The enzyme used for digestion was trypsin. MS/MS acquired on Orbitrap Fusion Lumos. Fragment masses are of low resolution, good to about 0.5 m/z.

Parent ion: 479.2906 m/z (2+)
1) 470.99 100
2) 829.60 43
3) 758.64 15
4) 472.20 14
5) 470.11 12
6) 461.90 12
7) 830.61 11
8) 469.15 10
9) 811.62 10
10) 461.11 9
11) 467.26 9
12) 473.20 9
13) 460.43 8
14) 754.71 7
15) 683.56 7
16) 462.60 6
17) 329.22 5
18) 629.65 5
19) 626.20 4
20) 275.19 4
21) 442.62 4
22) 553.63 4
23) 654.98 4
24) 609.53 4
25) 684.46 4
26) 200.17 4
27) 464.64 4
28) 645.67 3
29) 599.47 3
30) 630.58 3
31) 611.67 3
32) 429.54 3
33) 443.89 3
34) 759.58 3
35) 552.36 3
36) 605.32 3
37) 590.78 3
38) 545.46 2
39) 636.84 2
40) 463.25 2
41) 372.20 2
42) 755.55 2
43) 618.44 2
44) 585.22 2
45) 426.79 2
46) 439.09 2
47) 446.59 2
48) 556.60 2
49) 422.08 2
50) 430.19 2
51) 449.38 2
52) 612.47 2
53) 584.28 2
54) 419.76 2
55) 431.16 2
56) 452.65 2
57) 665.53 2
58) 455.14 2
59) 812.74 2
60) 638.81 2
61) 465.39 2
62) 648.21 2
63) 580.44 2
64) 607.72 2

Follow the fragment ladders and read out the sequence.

The precursor has m/z 479.2906 and charge 2+, which gives a neutral mass of 956.567 Da.

Beginning at water plus a proton (19.018), read the y ions from the C-terminus:
y? 275.19: +256.17 = perhaps K/Q + K/Q
y? 629.65: +354.46 = residues left unassigned
y? 758.64: +128.99 = E
y? 829.60: +70.96 = A
The gap from the last y ion to the whole peptide (MH+) is 127.97, which corresponds to K/Q

For the b series, read from the N-terminus and start from a proton (1.007):
b2 200.17: +199.16 = a gap that fits A + K/Q (order open)
b3 329.22: +129.05 = E
b? 683.56: +354.34 = residues left unassigned
b? 754.71: +71.15 = A
b? 811.62: +56.91 = G
Gap between the last b ion and the whole peptide (MH+, less water): 127.94 = K/Q

Combined: (K/Q)AE[354.34 Da]AG(K/Q). These steps give only the mass of each gap.

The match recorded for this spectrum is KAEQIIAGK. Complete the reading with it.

Gap 354.34 -> QII (354.227)
Peptide mass: 956.565 Da (calculated).

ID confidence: 0.99
Ions assigned: 200.17 = b2 | 275.19 = y3 | 329.22 = b3 | 552.36 = b5-H2O | 629.65 = y6 | 683.56 = b6 | 684.46 = b6 isotope | 754.71 = b7 | 755.55 = b7 isotope | 758.64 = y7 | 759.58 = y7 isotope | 811.62 = b8 | 812.74 = b8 isotope | 829.60 = y8 | 830.61 = y8 isotope